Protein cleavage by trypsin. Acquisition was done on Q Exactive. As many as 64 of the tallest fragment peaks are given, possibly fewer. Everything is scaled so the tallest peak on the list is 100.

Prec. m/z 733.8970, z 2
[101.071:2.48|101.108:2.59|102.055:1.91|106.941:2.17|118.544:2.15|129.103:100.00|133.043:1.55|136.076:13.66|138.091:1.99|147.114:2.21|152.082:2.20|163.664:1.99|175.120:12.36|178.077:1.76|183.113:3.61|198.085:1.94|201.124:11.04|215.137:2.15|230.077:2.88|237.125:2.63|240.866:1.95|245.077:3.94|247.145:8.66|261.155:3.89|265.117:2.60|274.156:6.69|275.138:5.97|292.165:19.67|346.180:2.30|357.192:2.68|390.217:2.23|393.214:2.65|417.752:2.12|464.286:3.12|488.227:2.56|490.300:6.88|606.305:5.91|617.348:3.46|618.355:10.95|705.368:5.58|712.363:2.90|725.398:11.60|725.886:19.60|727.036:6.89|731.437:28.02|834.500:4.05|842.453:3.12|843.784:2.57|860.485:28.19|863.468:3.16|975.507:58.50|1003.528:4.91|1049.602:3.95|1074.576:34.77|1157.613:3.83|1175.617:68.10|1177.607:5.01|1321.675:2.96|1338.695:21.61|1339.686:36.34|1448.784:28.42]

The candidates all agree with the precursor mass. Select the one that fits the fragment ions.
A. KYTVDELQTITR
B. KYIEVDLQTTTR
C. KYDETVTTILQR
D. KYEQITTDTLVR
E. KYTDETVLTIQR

A: KYTVDELQTITR.

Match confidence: secure, 99%
Assignments: 101.071 [imm. Q], 101.108 [a1], 102.055 [imm. E], 136.076 [imm. Y], 175.120 [y1], 183.113 [int(TV-H2O)], 201.124 [int(TV)], 215.137 [int(TI)], 237.125 [int(YT-CO)], 245.077 [int(DE)], 265.117 [int(YT)], 274.156 [b2-H2O], 275.138 [b2-NH3], 292.165 [b2], 393.214 [b3], 490.300 [y4], 618.355 [y5], 731.437 [y6], 860.485 [y7], 975.507 [y8], 1074.576 [y9], 1157.613 [y10-H2O], 1175.617 [y10], 1321.675 [y11-NH3], 1338.695 [y11]